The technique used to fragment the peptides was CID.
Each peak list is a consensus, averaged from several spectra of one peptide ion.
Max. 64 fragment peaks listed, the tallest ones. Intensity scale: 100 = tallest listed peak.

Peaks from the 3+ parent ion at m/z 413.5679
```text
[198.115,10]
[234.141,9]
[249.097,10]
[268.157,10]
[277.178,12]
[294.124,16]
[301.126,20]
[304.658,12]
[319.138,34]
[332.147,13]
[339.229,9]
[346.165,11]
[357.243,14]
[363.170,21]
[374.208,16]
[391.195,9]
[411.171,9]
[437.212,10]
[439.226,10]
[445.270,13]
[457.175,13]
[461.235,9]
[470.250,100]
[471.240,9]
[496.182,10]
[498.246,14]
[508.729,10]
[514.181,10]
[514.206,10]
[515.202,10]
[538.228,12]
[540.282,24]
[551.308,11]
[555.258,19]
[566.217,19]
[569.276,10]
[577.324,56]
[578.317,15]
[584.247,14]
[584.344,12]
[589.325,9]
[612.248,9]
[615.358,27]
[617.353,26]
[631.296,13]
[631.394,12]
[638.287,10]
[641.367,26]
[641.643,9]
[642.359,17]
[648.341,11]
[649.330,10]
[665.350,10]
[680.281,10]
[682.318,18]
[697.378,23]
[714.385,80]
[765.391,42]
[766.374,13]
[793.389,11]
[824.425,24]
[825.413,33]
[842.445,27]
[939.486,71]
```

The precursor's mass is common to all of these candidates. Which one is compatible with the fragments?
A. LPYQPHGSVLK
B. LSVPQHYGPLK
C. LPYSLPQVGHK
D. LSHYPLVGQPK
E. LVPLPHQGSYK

Select B (LSVPQHYGPLK). Ion matches (b and y): 2 for A, 7 for B, 3 for C, 0 for D and 0 for E.

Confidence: near certain, 99%
Peak annotations:
357.243 → y_3
577.324 → y_5
714.385 → y_6
842.445 → y_7
939.486 → y_8
470.250 → y_8++
825.413 → b_7
339.229 → y_3-H2O
268.157 → internal-GPL
363.170 → internal-PQH